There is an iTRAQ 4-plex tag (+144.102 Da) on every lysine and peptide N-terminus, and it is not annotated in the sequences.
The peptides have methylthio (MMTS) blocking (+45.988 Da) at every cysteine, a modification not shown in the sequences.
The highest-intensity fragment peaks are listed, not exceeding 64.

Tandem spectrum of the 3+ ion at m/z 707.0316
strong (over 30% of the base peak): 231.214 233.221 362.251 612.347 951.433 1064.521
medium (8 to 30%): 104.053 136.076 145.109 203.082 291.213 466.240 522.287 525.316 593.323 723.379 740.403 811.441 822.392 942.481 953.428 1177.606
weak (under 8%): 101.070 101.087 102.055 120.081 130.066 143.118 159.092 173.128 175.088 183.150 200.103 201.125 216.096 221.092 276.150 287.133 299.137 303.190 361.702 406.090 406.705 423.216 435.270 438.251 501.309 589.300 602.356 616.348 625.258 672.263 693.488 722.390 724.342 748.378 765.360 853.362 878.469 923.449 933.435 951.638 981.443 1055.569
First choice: MFVADGGELLMAQSYAK
How sure: very strong, 99%
Competing matches: none found
Mods: only the fixed ones | Formula: C89[13C]6H151N21[15N]2O27S2 | Monoisotopic mass: 2118.0733 Da | Intensity explained: 69% | Bonds covered: 15 of 16 | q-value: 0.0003 | Measured neutral mass: 2118.073 Da
Explained peaks: {"imm(Q)": 101.07, "imm(E)": 102.06, "imm(M)": 104.05, "imm(F)": 120.08, "imm(Y)": 136.08, "intact tag": 145.11, "internal AQ": 200.10, "internal QS": 216.10, "b1": 276.15, "internal AQS": 287.13, "y1": 291.21, "y5-H2O++": 361.70, "y2": 362.25, "b2": 423.22, "b3": 522.29, "y3": 525.32, "b4": 593.32, "y4": 612.35, "y5-H2O": 722.39, "y5-NH3": 723.38, "y5": 740.40, "b6": 765.36, "y6": 811.44, "b7": 822.39, "b8-H2O": 933.44, "y7": 942.48, "b8": 951.43, "y8": 1055.57, "b9": 1064.52, "b10": 1177.61}

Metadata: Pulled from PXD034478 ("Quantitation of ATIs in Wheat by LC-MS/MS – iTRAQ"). The study's record names Triticum aestivum and Triticum turgidum subsp. durum. Conditions of this sample: material: wholemeal flour (grain); extract: total extractable protein (50% 1-propanol, Tris-HCl, DTT), tryptic peptides; itraq mix: control cultivar (114, 116) and ATI-silenced line (115, 117). The digestion used trypsin. Acquisition was done on Q Exactive HF.